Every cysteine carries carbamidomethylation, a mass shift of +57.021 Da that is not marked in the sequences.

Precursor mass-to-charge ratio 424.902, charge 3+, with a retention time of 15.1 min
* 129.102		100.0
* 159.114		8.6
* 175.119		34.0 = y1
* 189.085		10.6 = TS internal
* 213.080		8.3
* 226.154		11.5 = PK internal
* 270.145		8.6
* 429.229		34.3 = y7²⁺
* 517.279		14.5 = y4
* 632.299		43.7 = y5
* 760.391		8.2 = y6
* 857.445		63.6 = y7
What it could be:
1. KTSVPKDNIDR [near certain, 99%]
Mods: none
Calculated mass: 1271.6834 Da
Bonds covered: 5 of 10
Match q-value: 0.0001
Observed mass: 1271.684 Da
Residues whose order the peaks leave open: K1-V4, N8-D10

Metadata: Origin (species): Microbacterium sp. Conditions of this sample: strain: Viu2A. The digest was prepared with trypsin. Run on Q Exactive HF.